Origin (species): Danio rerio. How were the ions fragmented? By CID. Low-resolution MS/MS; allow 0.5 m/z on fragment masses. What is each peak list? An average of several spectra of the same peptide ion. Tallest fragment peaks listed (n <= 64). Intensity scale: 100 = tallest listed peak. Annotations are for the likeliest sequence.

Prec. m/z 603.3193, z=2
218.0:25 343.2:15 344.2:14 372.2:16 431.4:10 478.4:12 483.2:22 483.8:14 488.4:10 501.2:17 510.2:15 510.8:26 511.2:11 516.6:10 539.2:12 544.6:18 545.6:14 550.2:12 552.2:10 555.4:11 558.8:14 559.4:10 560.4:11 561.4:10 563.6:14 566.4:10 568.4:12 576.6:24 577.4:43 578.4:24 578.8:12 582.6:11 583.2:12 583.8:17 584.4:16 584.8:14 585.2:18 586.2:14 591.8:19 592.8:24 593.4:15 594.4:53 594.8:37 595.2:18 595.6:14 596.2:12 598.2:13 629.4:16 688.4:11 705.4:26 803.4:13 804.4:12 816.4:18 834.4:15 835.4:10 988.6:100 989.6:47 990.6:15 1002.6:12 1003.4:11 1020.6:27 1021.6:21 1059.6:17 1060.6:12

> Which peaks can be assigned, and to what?
577.4  y5
705.4  y6 +K
834.4  y7 +E
1020.6  y8 +W
510.8  y8 2+
372.2  b3 +GKW
501.2  b4 +E
629.4  b5 +K
988.6  b8 +PFD
1059.6  b9 +A
688.4  y6-NH3
1002.6  y8-H2O
483.2  b4-H2O
594.4  parent-H2O 2+
835.4  y7 M+1
989.6  b8 M+1
1021.6  y8 M+1
1060.6  b9 M+1

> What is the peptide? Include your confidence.
GKWEKPFDAK (confidence 0.99)